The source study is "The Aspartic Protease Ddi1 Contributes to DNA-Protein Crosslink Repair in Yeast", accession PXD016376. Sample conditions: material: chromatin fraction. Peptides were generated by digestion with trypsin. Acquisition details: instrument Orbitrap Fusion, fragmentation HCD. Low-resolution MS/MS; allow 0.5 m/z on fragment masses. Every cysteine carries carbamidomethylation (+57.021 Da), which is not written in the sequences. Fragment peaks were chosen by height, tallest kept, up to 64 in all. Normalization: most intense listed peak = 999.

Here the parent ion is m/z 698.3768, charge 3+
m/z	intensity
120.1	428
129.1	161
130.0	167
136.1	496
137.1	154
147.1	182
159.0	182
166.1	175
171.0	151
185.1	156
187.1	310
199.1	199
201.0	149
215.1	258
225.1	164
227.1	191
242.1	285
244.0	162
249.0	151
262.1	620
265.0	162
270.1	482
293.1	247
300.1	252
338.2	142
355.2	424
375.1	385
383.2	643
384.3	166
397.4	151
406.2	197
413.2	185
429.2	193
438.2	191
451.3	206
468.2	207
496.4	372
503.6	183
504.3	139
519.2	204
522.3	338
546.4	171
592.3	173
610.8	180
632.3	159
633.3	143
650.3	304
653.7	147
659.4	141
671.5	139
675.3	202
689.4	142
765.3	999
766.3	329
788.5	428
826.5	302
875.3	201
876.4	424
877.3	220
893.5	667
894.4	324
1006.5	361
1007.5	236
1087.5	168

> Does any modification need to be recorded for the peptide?
No.

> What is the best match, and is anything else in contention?
LGVLIYELGELQDQFIDK (very strong)

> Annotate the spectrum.
120.1: immonium F, 129.1: y(1)-H2O, 130.0: y(1)-NH3, 136.1: immonium Y, 147.1: y(1), 171.0: b(2), 242.1: a(3), 244.0: y(2)-H2O, 262.1: y(2), 270.1: b(3), 375.1: y(3), 383.2: b(4), 384.3: b(4) M+1, 496.4: b(5), 522.3: y(4), 632.3: y(5)-H2O, 650.3: y(5), 659.4: b(6), 765.3: y(6), 766.3: y(6) M+1, 788.5: b(7), 876.4: y(7)-NH3, 877.3: y(7)-NH3 M+1, 893.5: y(7), 894.4: y(7) M+1, 1006.5: y(8), 1007.5: y(8) M+1, 1087.5: b(10)

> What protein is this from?
Sphingolipid long chain base-responsive protein LSP1 (LSP1, Q12230), residues 104 to 121.